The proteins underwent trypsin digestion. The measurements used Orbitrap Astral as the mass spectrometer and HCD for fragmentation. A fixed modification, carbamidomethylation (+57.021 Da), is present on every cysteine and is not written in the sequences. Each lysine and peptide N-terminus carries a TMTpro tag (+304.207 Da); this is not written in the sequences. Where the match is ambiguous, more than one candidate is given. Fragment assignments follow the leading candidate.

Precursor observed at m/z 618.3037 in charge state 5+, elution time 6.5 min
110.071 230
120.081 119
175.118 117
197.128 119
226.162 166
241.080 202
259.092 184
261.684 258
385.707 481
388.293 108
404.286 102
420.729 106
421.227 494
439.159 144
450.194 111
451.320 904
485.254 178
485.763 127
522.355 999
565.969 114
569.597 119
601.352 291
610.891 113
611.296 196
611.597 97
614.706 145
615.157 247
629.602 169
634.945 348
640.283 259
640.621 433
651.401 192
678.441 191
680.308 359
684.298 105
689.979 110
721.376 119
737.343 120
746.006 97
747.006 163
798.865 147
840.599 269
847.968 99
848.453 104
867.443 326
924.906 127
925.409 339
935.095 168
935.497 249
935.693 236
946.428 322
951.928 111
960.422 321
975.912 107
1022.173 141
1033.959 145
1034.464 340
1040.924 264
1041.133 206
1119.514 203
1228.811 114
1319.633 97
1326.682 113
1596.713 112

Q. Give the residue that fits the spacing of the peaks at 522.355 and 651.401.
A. The interval measures 129.046 and matches glutamate (E), residue mass 129.043.

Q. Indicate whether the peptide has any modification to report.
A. No, nothing to report.

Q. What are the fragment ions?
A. 451.320 [y1]; 226.162 [y1++]; 522.355 [y2]; 261.684 [y2++]; 651.401 [y3]; 404.286 [b1]; 385.707 [b4++]; 421.227 [b5++]; 485.254 [b6++]; 1596.713 [b11]; 798.865 [b11++]; 924.906 [b13++]; 960.422 [b14++]; 640.621 [b14+++]; 1033.959 [b15++]; 614.706 [p-H2O^5]; 241.080 [int EE-H2O]; 259.092 [int EE]; 439.159 [int DHDA]; 110.071 [immonium H]; 120.081 [immonium F]; 1034.464 [b15++ 13C]

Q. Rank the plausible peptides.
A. VHNDAQSFDYDHDAFLGAEEAK
Certainty: 99%

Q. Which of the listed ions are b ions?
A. b1, b4, b5, b6, b11, b13, b14 and b15.

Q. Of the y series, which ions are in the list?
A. y1, y2 and y3.

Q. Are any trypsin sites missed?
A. Missed sites: 0.

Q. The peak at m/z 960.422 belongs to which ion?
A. That's b14++ at m/z 960.422, in other words the first 14 residues (VHNDAQSFDYDHDA), charge 2+.